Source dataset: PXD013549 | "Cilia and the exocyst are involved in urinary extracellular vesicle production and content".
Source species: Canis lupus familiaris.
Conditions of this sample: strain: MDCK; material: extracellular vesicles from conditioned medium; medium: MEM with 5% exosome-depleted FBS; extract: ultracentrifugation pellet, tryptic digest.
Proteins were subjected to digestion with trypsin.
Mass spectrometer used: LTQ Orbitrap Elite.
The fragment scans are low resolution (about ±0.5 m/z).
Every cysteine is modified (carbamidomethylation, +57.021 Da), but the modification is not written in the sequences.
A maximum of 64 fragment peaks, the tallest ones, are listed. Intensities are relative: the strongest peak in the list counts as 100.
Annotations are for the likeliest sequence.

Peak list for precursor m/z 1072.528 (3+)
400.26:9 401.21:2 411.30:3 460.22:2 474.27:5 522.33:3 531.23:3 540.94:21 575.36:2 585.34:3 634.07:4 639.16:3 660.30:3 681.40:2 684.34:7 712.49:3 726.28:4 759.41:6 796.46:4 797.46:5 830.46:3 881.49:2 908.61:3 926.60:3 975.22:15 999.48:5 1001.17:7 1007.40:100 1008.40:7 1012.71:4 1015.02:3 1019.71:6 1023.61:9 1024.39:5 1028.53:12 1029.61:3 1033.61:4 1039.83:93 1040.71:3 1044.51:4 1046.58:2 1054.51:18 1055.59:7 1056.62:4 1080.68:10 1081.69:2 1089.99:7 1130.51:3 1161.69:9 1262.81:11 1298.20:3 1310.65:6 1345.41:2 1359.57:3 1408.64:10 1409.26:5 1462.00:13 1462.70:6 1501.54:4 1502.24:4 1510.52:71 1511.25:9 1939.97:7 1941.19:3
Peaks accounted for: 400.26 = y3 +QPR, 796.46 = y7, 1023.61 = y9 +RA, 1080.68 = y10 +G, 540.94 = y10++, 634.07 = y12++ +AN[Deamidated], 1012.71 = y20++, 1161.69 = y24++, 1262.81 = y26++ +TT, 1298.20 = y27++ +A, 1462.00 = y30++ +PTE, 1510.52 = y31++ +P, 1007.40 = y31+++, 1039.83 = y32+++ +P, 1408.64 = b30++, 681.40 = y6-H2O, 474.27 = b5-H2O, 401.21 = y3 iso1, 1081.69 = y10 iso1
Top candidate: VPPPTEATTGSPGGAQAEATEAN[Deamidated]GRAPALDQPR
Match confidence: probable
Modified residues: deamidation on N23
Chemical formula: C134H215N41O51
Backbone bonds with an ion: 12 of 32
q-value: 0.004